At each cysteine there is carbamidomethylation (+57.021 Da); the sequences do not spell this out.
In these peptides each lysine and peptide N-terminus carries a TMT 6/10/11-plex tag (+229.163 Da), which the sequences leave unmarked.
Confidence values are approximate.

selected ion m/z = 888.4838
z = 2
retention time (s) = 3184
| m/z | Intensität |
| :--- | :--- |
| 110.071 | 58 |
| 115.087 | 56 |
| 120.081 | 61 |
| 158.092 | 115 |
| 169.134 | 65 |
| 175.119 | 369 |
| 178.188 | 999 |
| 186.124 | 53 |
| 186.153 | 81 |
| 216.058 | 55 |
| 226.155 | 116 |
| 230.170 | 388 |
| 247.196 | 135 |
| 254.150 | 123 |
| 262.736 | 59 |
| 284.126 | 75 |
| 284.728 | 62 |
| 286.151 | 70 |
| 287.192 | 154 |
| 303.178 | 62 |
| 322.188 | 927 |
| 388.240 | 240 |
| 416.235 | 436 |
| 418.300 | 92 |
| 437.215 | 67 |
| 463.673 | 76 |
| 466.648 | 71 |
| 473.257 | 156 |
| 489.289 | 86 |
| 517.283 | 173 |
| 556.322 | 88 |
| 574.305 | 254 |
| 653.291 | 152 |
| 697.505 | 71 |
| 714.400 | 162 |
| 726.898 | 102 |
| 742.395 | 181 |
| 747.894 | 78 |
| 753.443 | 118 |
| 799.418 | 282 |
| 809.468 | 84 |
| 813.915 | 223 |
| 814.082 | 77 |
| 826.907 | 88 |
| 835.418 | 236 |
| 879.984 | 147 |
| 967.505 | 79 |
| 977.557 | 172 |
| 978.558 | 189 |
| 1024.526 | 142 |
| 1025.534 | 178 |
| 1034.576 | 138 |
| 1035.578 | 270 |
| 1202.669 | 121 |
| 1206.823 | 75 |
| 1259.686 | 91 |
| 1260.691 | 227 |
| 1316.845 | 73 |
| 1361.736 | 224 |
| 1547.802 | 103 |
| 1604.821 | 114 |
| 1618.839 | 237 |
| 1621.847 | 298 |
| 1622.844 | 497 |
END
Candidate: GETGPAGPAGPVGPVGAR - very high
Molecular formula: C74[13C]4H127N22[15N]O24; Backbone bonds with an ion: 11 of 17; Order not shown by the fragments: P5-A6, P8-A9, P11-V12, G13-V15, G16-A17
Peak identities: 158.092: y1-NH3; 175.119: y1; 230.170: intact tag; 254.150: int GPV; 286.151: y3-NH3; 287.192: b1; 303.178: y3; 388.240: a2; 416.235: b2; 517.283: b3; 556.322: y6; 574.305: b4; 714.400: a6; 742.395: b6; 799.418: b7; 809.468: y9; 879.984: precursor-NH3^2; 967.505: b9; 977.557: y11; 978.558: y11+i; 1024.526: b10; 1025.534: b10+i; 1034.576: y12; 1202.669: y14; 1259.686: y15

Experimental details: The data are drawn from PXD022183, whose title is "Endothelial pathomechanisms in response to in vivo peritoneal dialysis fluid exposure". Source organism: Homo sapiens. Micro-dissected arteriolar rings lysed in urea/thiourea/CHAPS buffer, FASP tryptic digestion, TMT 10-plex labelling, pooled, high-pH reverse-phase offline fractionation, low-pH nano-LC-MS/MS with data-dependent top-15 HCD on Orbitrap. Proteins were proteolysed with trypsin. Precursors were fragmented using HCD; instrument: Q Exactive.